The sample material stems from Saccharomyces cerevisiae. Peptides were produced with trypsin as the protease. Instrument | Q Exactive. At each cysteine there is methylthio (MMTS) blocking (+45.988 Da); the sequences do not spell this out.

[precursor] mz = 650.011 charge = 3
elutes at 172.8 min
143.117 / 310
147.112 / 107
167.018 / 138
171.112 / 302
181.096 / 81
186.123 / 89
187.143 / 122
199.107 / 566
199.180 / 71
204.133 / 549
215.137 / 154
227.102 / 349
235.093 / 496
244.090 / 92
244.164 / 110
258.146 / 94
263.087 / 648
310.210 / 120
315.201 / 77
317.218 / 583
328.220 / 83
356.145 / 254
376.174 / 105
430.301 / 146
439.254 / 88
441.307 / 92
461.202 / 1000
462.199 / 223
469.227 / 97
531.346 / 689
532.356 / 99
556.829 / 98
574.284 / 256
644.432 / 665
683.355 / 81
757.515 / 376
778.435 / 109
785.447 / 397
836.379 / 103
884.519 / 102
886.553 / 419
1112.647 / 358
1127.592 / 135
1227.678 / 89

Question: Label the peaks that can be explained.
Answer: 143.117: int(IG-CO), 147.112: y1, 171.112: int(IG), 181.096: int(PT-H2O), 186.123: y2-H2O, 187.143: int(IT-CO), 199.107: int(PT), 204.133: y2, 215.137: int(IT), 227.102: int(PE), 235.093: a2, 263.087: b2, 310.210: int(LIT-H2O), 317.218: y3, 328.220: int(LIT), 356.145: int(PEE), 376.174: b3, 430.301: y4, 441.307: int(LITL), 461.202: int(PTFD), 469.227: int(PEEL), 531.346: y5, 556.829: y10^2, 644.432: y6, 683.355: int(PEELIT), 757.515: y7, 886.553: y8, 1112.647: y10, 1227.678: y11

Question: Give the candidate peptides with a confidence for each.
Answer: ICLPTFDPEELITLIGK (secure)

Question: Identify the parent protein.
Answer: Branched-chain-amino-acid aminotransferase, cytosolic (BAT2, P47176), residues 108 to 124.

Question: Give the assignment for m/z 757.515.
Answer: The ion y7 gives the peak at m/z 757.515; it corresponds to the last 7 residues (LITLIGK), charge 1+.